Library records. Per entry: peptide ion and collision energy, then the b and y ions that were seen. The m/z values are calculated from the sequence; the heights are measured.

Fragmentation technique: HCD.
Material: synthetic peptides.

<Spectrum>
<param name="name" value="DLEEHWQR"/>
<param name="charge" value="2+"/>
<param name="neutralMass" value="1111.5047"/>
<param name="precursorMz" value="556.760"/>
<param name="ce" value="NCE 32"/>
<masses>175.119 229.118 303.178 313.662 358.161 378.183 442.704 487.203 489.257 499.246 624.262 626.316 755.358 810.342 884.401 938.400</masses>
<heights>38 60 38 40 21 21 39 5 81 41 18 90 73 8 100 5</heights>
<label>"y1" "b2" "y2" "y4 2+" "b3" "y5 2+" "y6 2+" "b4" "y3" "y7 2+" "b5" "y4" "y5" "b6" "y6" "b7"</label>
</Spectrum>

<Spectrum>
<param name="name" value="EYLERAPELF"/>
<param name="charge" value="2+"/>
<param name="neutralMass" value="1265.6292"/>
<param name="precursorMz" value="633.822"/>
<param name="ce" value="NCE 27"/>
<masses>166.086 279.170 293.113 406.197 487.769 494.740 505.266 551.282 576.303 691.341 732.404 762.378 859.431 861.446 974.531 988.473 1101.557 1137.594</masses>
<heights>94 48 32 4 4 14 20 18 5 11 19 31 6 39 70 100 52 2</heights>
<label>"y1" "y2" "b2" "b3" "y8 2+" "b8 2+" "y4" "b9 2+" "y5" "b5" "y6" "b6" "b7" "y7" "y8" "b8" "b9" "y9"</label>
</Spectrum>

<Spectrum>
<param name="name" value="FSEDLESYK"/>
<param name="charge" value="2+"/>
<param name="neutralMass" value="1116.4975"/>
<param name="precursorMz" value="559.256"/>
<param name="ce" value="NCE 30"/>
<masses>147.113 235.108 310.176 397.208 479.177 485.722 526.251 639.335 754.362 883.404 970.436</masses>
<heights>13 38 16 37 6 1 20 21 44 82 100</heights>
<label>"y1" "b2" "y2" "y3" "b4" "y8 2+" "y4" "y5" "y6" "y7" "y8"</label>
</Spectrum>

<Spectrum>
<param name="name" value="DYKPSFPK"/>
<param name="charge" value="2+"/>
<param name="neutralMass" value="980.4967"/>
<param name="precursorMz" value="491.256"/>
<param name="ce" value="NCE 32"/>
<masses>147.113 244.166 279.098 288.163 352.211 391.234 433.742 478.266 504.245 575.319 591.277 703.414 738.346</masses>
<heights>9 54 3 2 13 10 12 7 2 100 2 23 12</heights>
<label>"y1" "y2" "b2" "y5 2+" "y6 2+" "y3" "y7 2+" "y4" "b4" "y5" "b5" "y6" "b6"</label>
</Spectrum>

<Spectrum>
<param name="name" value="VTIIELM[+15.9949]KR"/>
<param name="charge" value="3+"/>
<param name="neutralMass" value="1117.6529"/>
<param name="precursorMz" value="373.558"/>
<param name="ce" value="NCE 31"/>
<masses>175.119 201.123 282.170 303.214 346.692 403.234 450.249 459.776 510.300 563.333 692.376 805.460</masses>
<heights>31 24 6 8 12 68 14 24 22 46 100 91</heights>
<label>"y1" "b2" "y4 2+" "y2" "y5 2+" "y6 2+" "y3" "y7 2+" "y8 2+" "y4" "y5" "y6"</label>
</Spectrum>

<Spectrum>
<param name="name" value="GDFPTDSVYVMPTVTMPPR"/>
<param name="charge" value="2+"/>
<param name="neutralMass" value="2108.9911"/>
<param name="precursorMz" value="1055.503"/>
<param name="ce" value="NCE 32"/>
<masses>175.119 272.172 320.124 369.224 417.177 518.225 601.313 633.251 700.381 720.284 801.429 819.352 895.944 898.482 969.479 982.415 1029.522 1081.484 1128.590 1291.654 1390.722 1477.754 1592.781 1693.829 1790.882</masses>
<heights>4 2 4 24 2 2 9 2 3 3 1 6 2 79 1 4 69 3 47 100 21 21 10 7 4</heights>
<label>"y1" "y2" "b3" "y3" "b4" "b5" "y5" "b6" "y6" "b7" "y7" "b8" "y16 2+" "y8" "y17 2+" "b9" "y9" "b10" "y10" "y11" "y12" "y13" "y14" "y15" "y16"</label>
</Spectrum>

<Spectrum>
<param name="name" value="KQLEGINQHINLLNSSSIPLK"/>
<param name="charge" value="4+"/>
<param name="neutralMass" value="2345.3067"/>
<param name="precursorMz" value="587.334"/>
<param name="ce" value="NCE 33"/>
<masses>147.113 257.161 260.197 357.250 370.245 392.222 470.334 499.287 524.780 556.309 557.366 568.313 581.322 638.344 644.398 669.393 694.886 696.380 697.392 731.430 751.428 783.436 808.449 845.473 911.495 1048.553 1161.637</masses>
<heights>18 3 8 98 4 2 8 3 20 7 16 2 19 100 19 6 72 7 2 21 15 4 5 35 5 3 2</heights>
<label>"y1" "b2" "y2" "y3" "b3" "b7 2+" "y4" "b4" "b9 2+" "b5" "y5" "b15 3+" "b10 2+" "b11 2+" "y6" "b6" "b12 2+" "b19 3+" "y19 3+" "y7" "b13 2+" "b7" "b14 2+" "y8" "b8" "b9" "b10"</label>
</Spectrum>